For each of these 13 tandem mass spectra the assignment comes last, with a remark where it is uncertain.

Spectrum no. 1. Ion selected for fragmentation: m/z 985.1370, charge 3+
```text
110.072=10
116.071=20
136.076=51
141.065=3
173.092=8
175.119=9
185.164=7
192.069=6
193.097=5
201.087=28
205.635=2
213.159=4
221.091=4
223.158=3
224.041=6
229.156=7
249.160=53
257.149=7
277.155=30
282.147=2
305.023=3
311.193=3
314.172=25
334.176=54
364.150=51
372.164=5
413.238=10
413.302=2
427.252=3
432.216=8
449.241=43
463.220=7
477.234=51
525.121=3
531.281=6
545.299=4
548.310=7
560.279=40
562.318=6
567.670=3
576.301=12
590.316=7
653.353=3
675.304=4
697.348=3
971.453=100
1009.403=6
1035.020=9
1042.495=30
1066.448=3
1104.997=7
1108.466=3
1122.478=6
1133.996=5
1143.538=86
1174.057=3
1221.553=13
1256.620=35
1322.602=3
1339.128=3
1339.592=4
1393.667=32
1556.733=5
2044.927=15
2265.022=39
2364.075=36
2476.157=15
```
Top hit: IYGE(me)IVGYGSTGDAYHITAPAQDGE(me)GGAR (fairly high)
Theoretical neutral mass: 2952.3890 Da
Intensity explained: 83%
Organism: Bacillus subtilis
Residues the ladder does not order: I1-Y2, G7-Y8, G9-A14, P20-Q22, G24-A28
Matched peaks:
175.119,y(1)
560.279,y(6)
675.304,y(7)
971.453,y(10)
1042.495,y(11)
1143.538,y(12)
1256.620,y(13)
1393.667,y(14)
697.348,y(14)++
1556.733,y(15)
2044.927,y(21)
2265.022,y(23)
2364.075,y(24)
1339.128,y(27)++
277.155,b(2)
334.176,b(3)
477.234,b(4)
590.316,b(5)
249.160,a(2)
449.241,a(4)
173.092,TA internal
185.164,IV-CO internal
193.097,YG-CO internal
201.087,GE(me) internal
213.159,IV internal
221.091,YG internal
229.156,E(me)I-CO internal
257.149,E(me)I internal
314.172,GE(me)I internal
364.150,YGE(me) internal
372.164,AYH internal
413.238,GE(me)IV internal
110.072,imm. H
136.076,imm. Y

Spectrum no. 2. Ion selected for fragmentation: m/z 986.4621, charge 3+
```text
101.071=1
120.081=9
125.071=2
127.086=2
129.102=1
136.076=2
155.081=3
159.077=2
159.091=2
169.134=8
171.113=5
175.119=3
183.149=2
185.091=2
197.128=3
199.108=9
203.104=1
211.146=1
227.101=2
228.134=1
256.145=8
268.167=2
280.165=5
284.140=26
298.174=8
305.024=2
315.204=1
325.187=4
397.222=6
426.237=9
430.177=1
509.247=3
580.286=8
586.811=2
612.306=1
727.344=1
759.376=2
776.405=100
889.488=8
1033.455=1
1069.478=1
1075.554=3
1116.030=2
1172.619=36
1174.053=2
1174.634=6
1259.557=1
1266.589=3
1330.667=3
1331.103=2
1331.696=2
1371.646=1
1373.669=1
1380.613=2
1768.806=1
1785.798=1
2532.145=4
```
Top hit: TPVQWDATENGGFTTGTPWIPVAGNYR + a sodium ion in place of a proton (+21.982 Da) (site open) (fairly high)
Organism: Bacillus subtilis
Matched peaks:
175.119,y(1)
509.247,y(4)
580.286,y(5)
776.405,y(7)
889.488,y(8)
1075.554,y(9)
1172.619,y(10)
586.811,y(10)++
1330.667,y(12)
1116.030,y(21)++
2532.145,y(23)
1266.589,y(23)++
199.108,b(2)
298.174,b(3)
426.237,b(4)
612.306,b(5)
727.344,b(6)
1785.798,b(17)
759.376,y(7)-NH3
1371.646,y(25)-NH3++
280.165,b(3)-H2O
171.113,a(2)
159.077,TG internal
169.134,PV-CO internal
183.149,IP-CO internal
185.091,TT-H2O internal
197.128,PV internal
203.104,TT internal
211.146,IP internal
228.134,VQ internal
256.145,PW-CO internal
268.167,PVA internal
284.140,PW internal
325.187,PVQ internal
397.222,PWI internal
101.071,imm. Q
120.081,imm. F
136.076,imm. Y
159.091,imm. W

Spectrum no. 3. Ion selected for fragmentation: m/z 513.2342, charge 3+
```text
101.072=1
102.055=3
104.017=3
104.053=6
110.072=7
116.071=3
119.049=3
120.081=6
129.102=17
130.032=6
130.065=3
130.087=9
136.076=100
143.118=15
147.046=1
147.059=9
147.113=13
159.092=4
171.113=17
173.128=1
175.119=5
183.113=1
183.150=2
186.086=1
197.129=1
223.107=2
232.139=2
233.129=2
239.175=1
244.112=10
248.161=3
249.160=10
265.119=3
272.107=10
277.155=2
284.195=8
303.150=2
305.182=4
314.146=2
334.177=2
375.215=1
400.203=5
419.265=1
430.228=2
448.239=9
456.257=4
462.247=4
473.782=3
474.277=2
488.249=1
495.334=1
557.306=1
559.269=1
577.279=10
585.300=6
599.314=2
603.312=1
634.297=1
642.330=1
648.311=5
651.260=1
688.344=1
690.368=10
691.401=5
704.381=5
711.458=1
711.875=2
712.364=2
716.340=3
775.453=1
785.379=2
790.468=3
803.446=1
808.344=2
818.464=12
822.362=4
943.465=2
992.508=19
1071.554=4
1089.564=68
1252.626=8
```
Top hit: none found

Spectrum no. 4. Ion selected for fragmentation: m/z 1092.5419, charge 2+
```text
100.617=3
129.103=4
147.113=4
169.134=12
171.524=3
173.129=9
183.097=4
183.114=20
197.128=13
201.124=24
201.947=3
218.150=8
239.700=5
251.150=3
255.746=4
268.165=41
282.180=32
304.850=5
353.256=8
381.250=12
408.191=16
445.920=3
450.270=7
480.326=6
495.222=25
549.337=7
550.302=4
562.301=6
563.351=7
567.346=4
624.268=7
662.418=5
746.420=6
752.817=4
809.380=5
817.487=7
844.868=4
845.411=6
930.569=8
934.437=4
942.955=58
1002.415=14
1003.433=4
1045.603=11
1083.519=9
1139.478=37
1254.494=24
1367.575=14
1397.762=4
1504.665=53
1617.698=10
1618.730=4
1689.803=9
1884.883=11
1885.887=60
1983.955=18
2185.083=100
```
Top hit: unidentified

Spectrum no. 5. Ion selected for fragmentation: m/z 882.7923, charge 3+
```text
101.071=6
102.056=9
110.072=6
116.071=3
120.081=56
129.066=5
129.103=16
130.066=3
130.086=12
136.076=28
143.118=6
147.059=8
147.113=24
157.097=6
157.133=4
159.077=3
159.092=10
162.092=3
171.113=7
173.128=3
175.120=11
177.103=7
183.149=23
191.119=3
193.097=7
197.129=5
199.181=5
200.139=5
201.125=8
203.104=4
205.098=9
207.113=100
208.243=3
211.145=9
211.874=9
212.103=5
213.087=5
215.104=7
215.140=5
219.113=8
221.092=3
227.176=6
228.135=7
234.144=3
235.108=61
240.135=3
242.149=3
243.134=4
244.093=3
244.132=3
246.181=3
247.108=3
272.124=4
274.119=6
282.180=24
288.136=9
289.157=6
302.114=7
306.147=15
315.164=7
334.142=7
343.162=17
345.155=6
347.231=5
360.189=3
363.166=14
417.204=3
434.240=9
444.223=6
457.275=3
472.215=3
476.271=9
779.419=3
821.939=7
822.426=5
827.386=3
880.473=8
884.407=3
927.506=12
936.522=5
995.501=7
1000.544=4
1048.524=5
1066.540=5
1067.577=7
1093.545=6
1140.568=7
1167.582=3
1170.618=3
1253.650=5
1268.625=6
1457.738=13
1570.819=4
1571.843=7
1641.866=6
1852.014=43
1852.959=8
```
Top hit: SFAGVDAFPIALN(-nh3)TNDVDKIVETVK (very low); else SFAGVDAFPIALNTN(-nh3)DVDKIVETVK (very low)
Matched peaks (top candidate):
147.113,y(1)
246.181,y(2)
347.231,y(3)
476.271,y(4)
1457.738,y(13)
1570.819,y(14)
1641.866,y(15)
1852.014,y(17)
235.108,b(2)
306.147,b(3)
363.166,b(4)
129.103,y(1)-H2O
130.086,y(1)-NH3
457.275,y(8)-H2O++
288.136,b(3)-H2O
345.155,b(4)-H2O
444.223,b(5)-H2O
1268.625,b(13)-H2O
207.113,a(2)
101.071,AG-CO internal
129.066,AG internal
157.097,GV internal
173.128,TV-CO internal
183.149,PI-CO internal
191.119,FA-CO internal
201.125,TV internal
211.145,PI internal
215.104,VD internal
219.113,FA internal
228.135,AGV internal
272.124,GVD internal
282.180,PIA internal
334.142,DAF internal
343.162,AGVD internal
102.056,imm. E
120.081,imm. F

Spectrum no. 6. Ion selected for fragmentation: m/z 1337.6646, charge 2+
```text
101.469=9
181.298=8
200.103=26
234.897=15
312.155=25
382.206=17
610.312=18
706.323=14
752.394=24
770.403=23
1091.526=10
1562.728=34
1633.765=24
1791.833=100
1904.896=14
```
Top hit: unassigned

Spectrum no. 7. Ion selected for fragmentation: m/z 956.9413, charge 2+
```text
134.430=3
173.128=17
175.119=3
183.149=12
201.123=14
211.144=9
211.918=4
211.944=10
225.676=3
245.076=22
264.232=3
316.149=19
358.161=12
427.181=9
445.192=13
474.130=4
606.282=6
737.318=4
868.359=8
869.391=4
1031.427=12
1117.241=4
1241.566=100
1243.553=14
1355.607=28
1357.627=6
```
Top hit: unidentified

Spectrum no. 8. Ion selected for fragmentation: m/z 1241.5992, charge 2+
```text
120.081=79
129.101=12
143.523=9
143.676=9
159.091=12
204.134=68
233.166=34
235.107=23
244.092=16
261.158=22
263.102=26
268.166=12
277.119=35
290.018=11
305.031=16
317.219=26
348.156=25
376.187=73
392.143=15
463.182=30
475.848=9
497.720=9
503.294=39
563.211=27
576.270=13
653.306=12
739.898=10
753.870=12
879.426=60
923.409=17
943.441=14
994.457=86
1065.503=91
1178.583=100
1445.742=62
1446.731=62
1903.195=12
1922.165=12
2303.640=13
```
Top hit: FLDFEAAENPAVIAN(deam)NFDWIGK (fairly high)
Theoretical neutral mass: 2481.1852 Da
Intensity explained: 79%
Organism: Bacillus subtilis
Residues the ladder does not order: F1-L2, F4-E8, P10-V12, N16-D18, G21-K22
Matched peaks:
204.134,y(2)
317.219,y(3)
503.294,y(4)
879.426,y(7)
994.457,y(8)
1065.503,y(9)
1178.583,y(10)
1445.742,y(13)
261.158,b(2)
376.187,b(3)
923.409,b(8)
129.101,y(1)-H2O
233.166,a(2)
235.107,DF-CO internal
244.092,EN internal
263.102,DF internal
268.166,PAV internal
277.119,FE internal
348.156,FEA internal
392.143,DFE internal
463.182,DFEA internal
120.081,imm. F
159.091,imm. W

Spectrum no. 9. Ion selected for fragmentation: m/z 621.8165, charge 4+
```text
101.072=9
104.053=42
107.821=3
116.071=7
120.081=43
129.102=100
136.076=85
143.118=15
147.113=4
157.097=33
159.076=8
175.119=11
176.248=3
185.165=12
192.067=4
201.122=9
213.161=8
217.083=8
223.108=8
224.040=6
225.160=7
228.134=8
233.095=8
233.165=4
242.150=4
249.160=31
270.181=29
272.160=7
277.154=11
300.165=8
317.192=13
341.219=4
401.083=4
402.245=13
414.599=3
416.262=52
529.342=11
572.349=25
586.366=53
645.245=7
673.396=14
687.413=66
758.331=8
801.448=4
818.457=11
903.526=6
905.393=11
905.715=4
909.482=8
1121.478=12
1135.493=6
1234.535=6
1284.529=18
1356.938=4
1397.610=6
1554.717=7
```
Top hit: GVIYSEFIDREEDIMTGIVQR(me) (very low)
Matched peaks:
317.192,y(2)
416.262,y(3)
529.342,y(4)
586.366,y(5)
687.413,y(6)
818.457,y(7)
157.097,b(2)
270.181,b(3)
300.165,y(2)-NH3
129.102,a(2)
159.076,TG internal
185.165,VI-CO internal
213.161,VI internal
217.083,SE internal
228.134,VQ internal
233.095,MT internal
249.160,IY-CO internal
272.160,TGI internal
277.154,IY internal
341.219,IVQ internal
101.072,imm. Q
104.053,imm. M
120.081,imm. F
136.076,imm. Y

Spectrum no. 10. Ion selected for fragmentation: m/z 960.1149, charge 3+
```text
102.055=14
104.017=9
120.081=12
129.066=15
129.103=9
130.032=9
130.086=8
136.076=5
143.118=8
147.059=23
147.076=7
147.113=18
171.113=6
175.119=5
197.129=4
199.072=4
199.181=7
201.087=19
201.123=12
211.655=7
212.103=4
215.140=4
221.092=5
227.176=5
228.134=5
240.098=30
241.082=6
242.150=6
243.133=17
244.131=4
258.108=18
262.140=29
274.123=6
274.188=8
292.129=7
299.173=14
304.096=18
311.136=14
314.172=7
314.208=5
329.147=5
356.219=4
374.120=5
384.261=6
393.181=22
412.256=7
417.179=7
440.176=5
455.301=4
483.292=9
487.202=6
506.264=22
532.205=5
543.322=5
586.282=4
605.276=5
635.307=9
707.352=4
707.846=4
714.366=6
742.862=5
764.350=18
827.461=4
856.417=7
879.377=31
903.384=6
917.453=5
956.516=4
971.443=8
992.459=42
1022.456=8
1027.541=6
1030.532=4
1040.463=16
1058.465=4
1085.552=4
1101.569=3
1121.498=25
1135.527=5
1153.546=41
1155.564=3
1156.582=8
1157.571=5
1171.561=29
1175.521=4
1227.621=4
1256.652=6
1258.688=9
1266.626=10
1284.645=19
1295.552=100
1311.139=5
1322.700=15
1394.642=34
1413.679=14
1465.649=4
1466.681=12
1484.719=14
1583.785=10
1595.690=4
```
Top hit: EQAEELRN[+0.9840]SLIEAVC[+71.0371]ELDEELMDK (fairly high)
Organism: Bacillus subtilis
Matched peaks:
147.113,y(1)
262.140,y(2)
393.181,y(3)
506.264,y(4)
635.307,y(5)
764.350,y(6)
879.377,y(7)
992.459,y(8)
1121.498,y(9)
1295.552,y(10)
1465.649,y(12)
258.108,b(2)
329.147,b(3)
856.417,b(7)
971.443,b(8)
1058.465,b(9)
1171.561,b(10)
586.282,b(10)++
1284.645,b(11)
1413.679,b(12)
707.352,b(12)++
1484.719,b(13)
742.862,b(13)++
1583.785,b(14)
129.103,y(1)-H2O
130.086,y(1)-NH3
244.131,y(2)-H2O
240.098,b(2)-H2O
241.082,b(2)-NH3
311.136,b(3)-H2O
440.176,b(4)-H2O
1040.463,b(9)-H2O
1153.546,b(10)-H2O
1266.626,b(11)-H2O
102.055,a(1)
1256.652,a(11)
143.118,AV-CO internal
171.113,AV internal
199.181,LI-CO internal
201.087,AE internal
201.123,SL internal
215.140,EL-CO internal
227.176,LI internal
243.133,EL internal
274.123,VC[+71.0371] internal
304.096,C[+71.0371]E internal
314.172,IEA internal
314.208,SLI internal
356.219,LIE internal
374.120,DEE internal
417.179,C[+71.0371]EL internal
487.202,ELDE internal
532.205,C[+71.0371]ELD internal

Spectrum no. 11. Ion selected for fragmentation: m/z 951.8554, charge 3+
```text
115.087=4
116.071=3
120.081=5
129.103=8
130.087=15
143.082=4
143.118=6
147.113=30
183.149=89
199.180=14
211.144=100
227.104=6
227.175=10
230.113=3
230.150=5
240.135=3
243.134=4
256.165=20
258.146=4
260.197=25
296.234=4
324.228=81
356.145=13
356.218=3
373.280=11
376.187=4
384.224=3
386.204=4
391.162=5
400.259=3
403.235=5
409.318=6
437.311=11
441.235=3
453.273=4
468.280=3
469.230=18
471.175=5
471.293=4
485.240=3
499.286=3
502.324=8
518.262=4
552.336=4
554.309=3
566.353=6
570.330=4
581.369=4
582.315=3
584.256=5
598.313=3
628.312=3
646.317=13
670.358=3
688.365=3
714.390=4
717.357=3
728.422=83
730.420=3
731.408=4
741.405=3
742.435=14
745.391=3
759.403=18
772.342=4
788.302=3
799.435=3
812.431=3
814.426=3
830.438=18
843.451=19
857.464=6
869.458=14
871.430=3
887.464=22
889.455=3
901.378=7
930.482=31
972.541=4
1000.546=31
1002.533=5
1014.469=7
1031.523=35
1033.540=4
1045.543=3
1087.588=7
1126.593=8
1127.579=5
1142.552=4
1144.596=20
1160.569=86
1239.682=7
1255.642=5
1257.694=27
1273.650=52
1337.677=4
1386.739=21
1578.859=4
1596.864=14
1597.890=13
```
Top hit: unassigned

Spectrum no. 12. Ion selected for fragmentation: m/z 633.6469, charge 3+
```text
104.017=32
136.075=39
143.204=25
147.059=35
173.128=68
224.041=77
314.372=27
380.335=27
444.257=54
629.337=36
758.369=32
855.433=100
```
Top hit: SLC[+71.0371]DVVLDQPENASAPR[+14.0157] (very low)
Matched peaks:
444.257,y(4)
629.337,y(6)
758.369,y(7)
855.433,y(8)
173.128,a(2)

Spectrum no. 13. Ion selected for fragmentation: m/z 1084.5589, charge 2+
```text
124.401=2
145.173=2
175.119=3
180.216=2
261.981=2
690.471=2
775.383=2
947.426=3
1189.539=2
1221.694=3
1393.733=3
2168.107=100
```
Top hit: VFNRE(me)DGDELPPGVNQLVR (very low); else VFNR(me)EDGDELPPGVNQLVR (very low); else VFNRED(me)GDELPPGVNQLVR (very low)
Matched peaks (top candidate):
175.119,y(1)
1221.694,y(11)
1393.733,y(13)
775.383,b(6)
947.426,b(8)
1189.539,b(10)
2168.107,prec

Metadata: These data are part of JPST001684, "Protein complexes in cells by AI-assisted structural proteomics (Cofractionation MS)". organism=Bacillus subtilis subsp. subtilis str. 168. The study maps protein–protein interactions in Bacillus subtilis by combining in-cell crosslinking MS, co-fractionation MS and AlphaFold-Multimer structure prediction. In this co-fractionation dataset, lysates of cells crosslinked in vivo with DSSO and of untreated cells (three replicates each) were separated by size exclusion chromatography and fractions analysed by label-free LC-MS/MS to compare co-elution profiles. Digest: trypsin. Spectra from Q Exactive.